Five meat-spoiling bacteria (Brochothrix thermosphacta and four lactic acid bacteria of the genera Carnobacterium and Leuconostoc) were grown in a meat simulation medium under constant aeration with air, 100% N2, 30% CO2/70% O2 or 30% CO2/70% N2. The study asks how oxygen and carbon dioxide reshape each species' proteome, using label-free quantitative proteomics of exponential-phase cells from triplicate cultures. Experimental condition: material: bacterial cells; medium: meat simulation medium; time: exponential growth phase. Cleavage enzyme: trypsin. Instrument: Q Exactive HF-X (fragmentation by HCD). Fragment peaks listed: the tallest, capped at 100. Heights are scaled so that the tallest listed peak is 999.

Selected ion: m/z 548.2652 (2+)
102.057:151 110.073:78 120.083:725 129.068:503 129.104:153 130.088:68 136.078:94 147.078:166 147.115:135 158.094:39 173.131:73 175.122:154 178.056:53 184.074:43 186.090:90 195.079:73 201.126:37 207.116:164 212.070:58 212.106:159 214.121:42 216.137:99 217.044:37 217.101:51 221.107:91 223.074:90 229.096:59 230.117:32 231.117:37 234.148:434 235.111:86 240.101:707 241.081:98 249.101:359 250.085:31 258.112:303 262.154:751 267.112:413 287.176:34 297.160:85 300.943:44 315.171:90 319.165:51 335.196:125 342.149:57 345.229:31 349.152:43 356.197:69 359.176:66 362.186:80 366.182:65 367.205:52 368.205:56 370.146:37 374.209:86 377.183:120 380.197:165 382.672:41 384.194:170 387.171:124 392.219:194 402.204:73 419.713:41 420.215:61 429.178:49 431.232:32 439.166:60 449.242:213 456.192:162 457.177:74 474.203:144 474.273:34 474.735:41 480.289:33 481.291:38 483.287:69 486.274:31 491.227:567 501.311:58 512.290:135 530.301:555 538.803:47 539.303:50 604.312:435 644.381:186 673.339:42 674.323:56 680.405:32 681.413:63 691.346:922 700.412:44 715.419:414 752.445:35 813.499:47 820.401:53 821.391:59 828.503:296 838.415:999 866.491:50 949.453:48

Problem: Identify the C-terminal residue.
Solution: R, arginine.

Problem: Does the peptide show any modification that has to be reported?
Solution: None.

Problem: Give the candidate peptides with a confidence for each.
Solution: EQFSLNDSR
Estimated probability: 99%
Next best: nothing close

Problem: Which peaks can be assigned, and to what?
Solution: a1 at 102.057, imm(F) at 120.083, y1-17 at 158.094, internal SL-28 at 173.131, y1 at 175.122, internal SL at 201.126, internal FS-28 at 207.116, internal FS-18 at 217.101, a2 at 230.117, internal FS at 235.111, b2-18 at 240.101, b2 at 258.112, y2 at 262.154, internal SLN-18 at 297.160, internal SLN at 315.171, y3-18 at 359.176, y3 at 377.183, b3-18 at 387.171, y7^2+ at 419.713, b4-18 at 474.203, y8-18^2+ at 474.735, y4 at 491.227, y5 at 604.312, y6-18 at 673.339, y6-17 at 674.323, y6 at 691.346, y7-18 at 820.401, y7-17 at 821.391, y7 at 838.415, y8-17 at 949.453

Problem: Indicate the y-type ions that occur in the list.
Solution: y1, y2, y3, y4, y5, y6 and y7.

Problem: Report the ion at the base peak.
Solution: The peak at m/z 838.415 is assigned to y7, which represents the last 7 residues (FSLNDSR), charge 1+.

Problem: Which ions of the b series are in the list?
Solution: b2.

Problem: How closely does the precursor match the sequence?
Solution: Since the calculated m/z is 548.2569, the error works out to +15.1 ppm.